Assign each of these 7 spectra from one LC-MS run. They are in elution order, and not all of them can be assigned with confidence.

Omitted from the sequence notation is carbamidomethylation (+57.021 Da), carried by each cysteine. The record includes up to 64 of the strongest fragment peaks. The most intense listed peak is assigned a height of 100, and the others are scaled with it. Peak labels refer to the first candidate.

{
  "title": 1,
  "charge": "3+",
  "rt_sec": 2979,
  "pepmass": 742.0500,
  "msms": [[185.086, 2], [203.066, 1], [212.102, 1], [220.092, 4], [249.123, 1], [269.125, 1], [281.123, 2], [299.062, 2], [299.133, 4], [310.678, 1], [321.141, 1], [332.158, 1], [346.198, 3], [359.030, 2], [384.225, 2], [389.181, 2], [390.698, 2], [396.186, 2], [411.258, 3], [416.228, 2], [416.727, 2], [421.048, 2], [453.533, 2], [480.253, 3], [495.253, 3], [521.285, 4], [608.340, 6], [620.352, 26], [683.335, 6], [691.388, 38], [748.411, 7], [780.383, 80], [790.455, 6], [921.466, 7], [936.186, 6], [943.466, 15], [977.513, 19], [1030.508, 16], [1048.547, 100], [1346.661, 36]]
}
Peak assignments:
ion	m/z
y(2) +SN	220.092
y(3) +T	321.141
b(5)	521.285
b(6) +V	620.352
b(6)²⁺	310.678
b(7) +A	691.388
b(7)²⁺	346.198
b(8) +G	748.411
b(10) +TQ	977.513
b(11) +A	1048.547
b(14) +PSN	1346.661
y(2)-NH3	203.066
b(9)-H2O²⁺	416.228
b(10)-H2O²⁺	480.253
int NP	212.102
int TF	249.123
int PSN-H2O	281.123
int PSN	299.133
int VGLN	384.225
int PSNP	396.186
int PVLT	411.258
int PSNPV	495.253
int PSNPVL	608.340
Best hit: HVGLNVAGTQAPSNPVLTFTSN
Confidence: high, 90%
Not ruled out: nothing close
Specificity: one end was not made by the enzyme | Residues the ladder does not order: H1-N5, T9-Q10, P12-N14, P15-F19, S21-N22

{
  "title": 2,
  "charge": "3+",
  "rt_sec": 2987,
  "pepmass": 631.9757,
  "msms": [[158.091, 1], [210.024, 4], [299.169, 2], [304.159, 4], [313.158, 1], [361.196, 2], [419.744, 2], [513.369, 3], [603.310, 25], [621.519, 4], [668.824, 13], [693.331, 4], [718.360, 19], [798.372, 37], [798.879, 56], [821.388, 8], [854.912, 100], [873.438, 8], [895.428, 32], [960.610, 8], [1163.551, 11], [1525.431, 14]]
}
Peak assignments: nothing assigned
Best hit: no peptide assigned

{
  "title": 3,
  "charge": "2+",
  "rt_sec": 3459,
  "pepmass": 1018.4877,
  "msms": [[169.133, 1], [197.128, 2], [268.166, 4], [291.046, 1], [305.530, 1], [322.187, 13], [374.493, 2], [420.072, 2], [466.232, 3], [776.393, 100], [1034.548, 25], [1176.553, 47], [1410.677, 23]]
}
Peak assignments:
ion	m/z
y(2) +FR	322.187
y(6)	776.393
y(10)	1176.553
y(12) +SF	1410.677
int PV-CO	169.133
int PV	197.128
int PVA	268.166
Best hit: VEPVAESFGDLDPEIDFR with an M+1 precursor
Confidence: low, 60%
Not ruled out: nothing close

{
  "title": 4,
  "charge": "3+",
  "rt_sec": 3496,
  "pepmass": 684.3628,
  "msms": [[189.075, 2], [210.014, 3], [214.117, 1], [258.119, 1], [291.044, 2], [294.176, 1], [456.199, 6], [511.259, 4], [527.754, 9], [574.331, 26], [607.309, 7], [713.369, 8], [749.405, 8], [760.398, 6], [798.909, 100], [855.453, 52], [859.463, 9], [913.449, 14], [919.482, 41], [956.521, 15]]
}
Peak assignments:
ion	m/z
y(5)	574.331
y(15)²⁺	798.909
y(16)²⁺ +I	855.453
y(17)²⁺ +Q	919.482
b(2) +VN	214.117
b(9)	956.521
Best hit: VNQIGTLTETLDAVSLAQR, carrying a sodium ion in place of a proton (+21.982 Da) at an undetermined site
Confidence: low, 40%
Not ruled out: nothing close

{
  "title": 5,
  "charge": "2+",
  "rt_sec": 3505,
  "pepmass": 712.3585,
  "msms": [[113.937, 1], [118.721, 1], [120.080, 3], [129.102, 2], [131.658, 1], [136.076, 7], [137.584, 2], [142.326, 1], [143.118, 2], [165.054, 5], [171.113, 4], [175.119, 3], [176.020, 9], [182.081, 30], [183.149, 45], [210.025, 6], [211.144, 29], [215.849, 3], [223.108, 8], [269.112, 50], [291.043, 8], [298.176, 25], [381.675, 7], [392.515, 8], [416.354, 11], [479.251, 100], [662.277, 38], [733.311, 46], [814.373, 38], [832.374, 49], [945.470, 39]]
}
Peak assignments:
ion	m/z
y(1) +Y	182.081
y(2) +S	269.112
y(4) +PI	479.251
b(2) +AV	171.113
b(8)	733.311
b(9) +V	832.374
b(10) +I	945.470
b(9)-H2O	814.373
a(2)	143.118
int IP-CO	183.149
int IP	211.144
int PIS	298.176
imm F	120.080
imm Y	136.076
Best hit: AVGDFDAGVIPISY
Confidence: high, 90%
Not ruled out: nothing close
Specificity: one end was not made by the enzyme | Residues the ladder does not order: A1-V2, G3-G8, P11-I12

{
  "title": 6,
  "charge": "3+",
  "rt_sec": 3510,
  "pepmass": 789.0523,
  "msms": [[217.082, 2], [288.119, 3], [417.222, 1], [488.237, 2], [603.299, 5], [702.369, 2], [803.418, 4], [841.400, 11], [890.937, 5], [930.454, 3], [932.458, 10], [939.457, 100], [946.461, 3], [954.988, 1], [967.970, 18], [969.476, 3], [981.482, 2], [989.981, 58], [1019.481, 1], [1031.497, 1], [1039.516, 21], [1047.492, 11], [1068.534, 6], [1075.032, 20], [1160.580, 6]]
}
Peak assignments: nothing assigned
Best hit: no peptide assigned

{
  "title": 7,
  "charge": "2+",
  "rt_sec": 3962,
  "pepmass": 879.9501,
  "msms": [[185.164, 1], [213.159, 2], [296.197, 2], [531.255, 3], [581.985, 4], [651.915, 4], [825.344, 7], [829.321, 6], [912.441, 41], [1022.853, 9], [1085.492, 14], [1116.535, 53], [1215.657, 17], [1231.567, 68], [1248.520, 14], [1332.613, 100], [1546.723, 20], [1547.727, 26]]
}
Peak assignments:
ion	m/z
y(8)	912.441
y(10) +GF	1116.535
y(11) +D	1231.567
y(12) +T	1332.613
y(14) +TL	1546.723
b(2) +VL	213.159
b(3)-H2O	296.197
a(2)	185.164
y(14) M+1	1547.727
Best hit: VLTLTDGFPLYEGLAQ plus a sodium ion in place of a proton (+21.982 Da), site not determined
Confidence: low, 40%
Not ruled out: nothing close

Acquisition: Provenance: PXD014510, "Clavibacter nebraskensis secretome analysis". Origin (species): Clavibacter nebraskensis NCPPB 2581. Conditions of this sample: material: bacterial secretome; strain: DOAB232 (weakly aggressive); medium: tomato xylem sap (non-host). The protease here was trypsin. The instrument in this experiment was Q Exactive.